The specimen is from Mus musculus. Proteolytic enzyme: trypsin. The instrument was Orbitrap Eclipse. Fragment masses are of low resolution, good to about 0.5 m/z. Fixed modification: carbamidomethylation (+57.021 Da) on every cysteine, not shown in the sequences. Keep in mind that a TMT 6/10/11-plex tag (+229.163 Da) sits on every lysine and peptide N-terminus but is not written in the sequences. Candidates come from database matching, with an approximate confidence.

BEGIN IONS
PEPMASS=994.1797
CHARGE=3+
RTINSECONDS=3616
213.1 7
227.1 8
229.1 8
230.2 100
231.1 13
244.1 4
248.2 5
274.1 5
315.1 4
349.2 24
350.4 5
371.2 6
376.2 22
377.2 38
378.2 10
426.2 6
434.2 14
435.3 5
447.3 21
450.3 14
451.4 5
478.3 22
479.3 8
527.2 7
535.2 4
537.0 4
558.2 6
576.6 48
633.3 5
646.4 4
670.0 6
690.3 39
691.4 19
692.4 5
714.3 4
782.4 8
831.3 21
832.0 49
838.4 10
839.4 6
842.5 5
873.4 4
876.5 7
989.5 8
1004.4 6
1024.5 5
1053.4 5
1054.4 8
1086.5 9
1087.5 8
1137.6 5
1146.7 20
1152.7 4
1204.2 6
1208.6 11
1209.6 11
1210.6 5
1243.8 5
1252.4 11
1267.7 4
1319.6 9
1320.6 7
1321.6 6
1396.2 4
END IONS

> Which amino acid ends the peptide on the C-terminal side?
It is lysine (K).

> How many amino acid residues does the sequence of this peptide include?
21 amino acid residues.

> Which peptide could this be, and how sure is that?
FTPDWQSLDSRPLPSWFDEAK, 0.99

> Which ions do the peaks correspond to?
{"349.2": "a1", "376.2": "y1", "377.2": "b1", "378.2": "b1 isotope", "447.3": "y2", "450.3": "a2", "478.3": "b2", "479.3": "b2 isotope", "690.3": "b4", "782.4": "b11^2+", "831.3": "y12^2+", "838.4": "y5", "839.4": "y5 isotope", "876.5": "b5", "1004.4": "b6", "1024.5": "y6", "1208.6": "y8", "1209.6": "y8 isotope", "1252.4": "y19^2+", "1267.7": "b19^2+", "1319.6": "b9", "1320.6": "b9 isotope"}

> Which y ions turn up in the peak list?
y1, y2, y5, y6, y8, y12 and y19.

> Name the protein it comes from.
Tissue alpha-L-fucosidase (Fuca1, Q99LJ1), residues 23 to 43.